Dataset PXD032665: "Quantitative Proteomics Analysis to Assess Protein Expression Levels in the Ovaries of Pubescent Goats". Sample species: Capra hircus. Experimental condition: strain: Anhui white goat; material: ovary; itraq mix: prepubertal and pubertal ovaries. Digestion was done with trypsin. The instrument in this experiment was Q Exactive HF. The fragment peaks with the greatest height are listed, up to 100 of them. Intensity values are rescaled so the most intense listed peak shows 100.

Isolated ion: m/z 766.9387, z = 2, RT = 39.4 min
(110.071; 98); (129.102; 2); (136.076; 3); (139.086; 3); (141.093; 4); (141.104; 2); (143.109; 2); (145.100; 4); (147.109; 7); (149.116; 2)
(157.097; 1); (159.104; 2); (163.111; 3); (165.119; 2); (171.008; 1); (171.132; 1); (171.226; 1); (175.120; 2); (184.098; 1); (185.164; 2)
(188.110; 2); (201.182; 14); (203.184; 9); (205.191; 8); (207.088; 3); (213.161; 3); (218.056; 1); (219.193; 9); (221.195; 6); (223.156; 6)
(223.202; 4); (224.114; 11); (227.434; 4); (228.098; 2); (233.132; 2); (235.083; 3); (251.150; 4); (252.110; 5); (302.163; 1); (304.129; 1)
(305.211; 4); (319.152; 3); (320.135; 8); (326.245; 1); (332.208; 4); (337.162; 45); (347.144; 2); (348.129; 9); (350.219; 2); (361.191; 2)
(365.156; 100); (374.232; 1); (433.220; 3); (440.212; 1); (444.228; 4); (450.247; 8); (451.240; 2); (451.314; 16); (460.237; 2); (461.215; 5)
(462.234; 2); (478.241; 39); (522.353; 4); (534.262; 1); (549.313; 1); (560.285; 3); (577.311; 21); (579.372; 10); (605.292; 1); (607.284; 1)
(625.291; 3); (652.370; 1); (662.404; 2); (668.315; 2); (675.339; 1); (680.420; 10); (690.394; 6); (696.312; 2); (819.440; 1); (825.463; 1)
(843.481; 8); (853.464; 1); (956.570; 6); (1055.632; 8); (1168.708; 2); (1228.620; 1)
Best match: [Acetyl]-ANHIVLYTGAK[iTRAQ8plex]
Probability correct: 99%
Modifications: acetylation on the N-terminus and an iTRAQ 8-plex tag on K11 | Elemental formula: C63[13C]7H113N18[15N]O19 | Monoisotopic mass: 1531.8665 Da | Mass error: -2.4 ppm | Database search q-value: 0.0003 | Neutral mass: 1531.863 Da | Residues the ladder does not order: A1-N2
Fragment assignments: 110.071 -> imm(H), 136.076 -> imm(Y), 185.164 -> internal IV-CO, 213.161 -> internal IV, 223.156 -> internal HI-CO, 224.114 -> internal NH-CO, 228.098 -> b2+, 251.150 -> internal HI, 252.110 -> internal NH, 305.211 -> intact tag, 326.245 -> internal IVL, 337.162 -> a3+, 347.144 -> b3-H2O+, 348.129 -> b3-NH3+, 350.219 -> internal HIV, 365.156 -> b3+, 450.247 -> a4+, 451.314 -> y1+, 460.237 -> b4-H2O+, 461.215 -> b4-NH3+, 478.241 -> b4+, 522.353 -> y2+, 549.313 -> a5+, 560.285 -> b5-NH3+, 577.311 -> b5+, 579.372 -> y3+, 662.404 -> y4-H2O+, 680.420 -> y4+, 690.394 -> b6+, 825.463 -> y5-H2O+, 843.481 -> y5+, 853.464 -> b7+, 956.570 -> y6+, 1055.632 -> y7+, 1168.708 -> y8+